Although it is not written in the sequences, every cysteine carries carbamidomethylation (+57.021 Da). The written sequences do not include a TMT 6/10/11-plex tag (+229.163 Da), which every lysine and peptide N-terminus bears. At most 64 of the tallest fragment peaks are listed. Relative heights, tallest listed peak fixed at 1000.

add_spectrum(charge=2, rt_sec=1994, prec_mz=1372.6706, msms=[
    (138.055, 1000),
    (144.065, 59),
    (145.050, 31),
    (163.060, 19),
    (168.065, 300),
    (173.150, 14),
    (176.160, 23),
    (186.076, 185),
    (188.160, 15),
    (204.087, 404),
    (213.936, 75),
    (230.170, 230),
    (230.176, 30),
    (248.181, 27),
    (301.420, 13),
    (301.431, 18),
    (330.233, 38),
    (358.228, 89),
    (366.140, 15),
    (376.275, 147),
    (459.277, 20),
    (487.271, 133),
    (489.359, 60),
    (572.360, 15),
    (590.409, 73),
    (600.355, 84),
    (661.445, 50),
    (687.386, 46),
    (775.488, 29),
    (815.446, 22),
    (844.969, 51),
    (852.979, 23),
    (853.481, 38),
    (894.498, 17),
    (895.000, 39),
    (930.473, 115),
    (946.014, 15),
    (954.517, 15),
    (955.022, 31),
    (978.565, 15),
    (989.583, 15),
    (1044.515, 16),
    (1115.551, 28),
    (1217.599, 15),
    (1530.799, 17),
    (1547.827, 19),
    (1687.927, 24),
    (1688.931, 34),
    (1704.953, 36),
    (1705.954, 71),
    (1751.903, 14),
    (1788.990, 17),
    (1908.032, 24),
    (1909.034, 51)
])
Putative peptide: QELSQDNATLK carrying about 1038 Da of N-glycan of unsettled composition, taking the precursor as the M+1 isotope peak (good)
Assigned peaks: 376.275 = y(1) | 489.359 = y(2) | 590.409 = y(3) | 661.445 = y(4) | 775.488 = y(5) | 358.228 = b(1) | 487.271 = b(2) | 600.355 = b(3) | 687.386 = b(4) | 815.446 = b(5) | 930.473 = b(6) | 1044.515 = b(7) | 1115.551 = b(8) | 330.233 = a(1) | 459.277 = a(2) | 572.360 = a(3) | 138.055 = HexNAc fragment oxonium | 144.065 = HexNAc fragment oxonium | 168.065 = HexNAc-2H2O oxonium | 186.076 = HexNAc-H2O oxonium | 204.087 = HexNAc oxonium | 366.140 = HexHexNAc oxonium | 852.979 = Y0²⁺ | 954.517 = Y1²⁺ | 1704.953 = Y0 | 1908.032 = Y1 | 230.170 = cleaved tag | 853.481 = Y0²⁺ 13C | 955.022 = Y1²⁺ 13C | 1705.954 = Y0 13C | 1909.034 = Y1 13C

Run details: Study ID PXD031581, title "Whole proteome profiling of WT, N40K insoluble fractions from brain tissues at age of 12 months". The sample was prepared from Mus musculus. Recorded for this sample: run type: fraction series; material: hippocampus; time: 12 months of age; extract: RIPA-insoluble fraction (8 M urea, 2% SDS); tmt mix: wild type and N40K transgenic; fraction: 29. The protein sample was treated with trypsin for digestion. The spectra come from Q Exactive HF, and fragmentation was by HCD.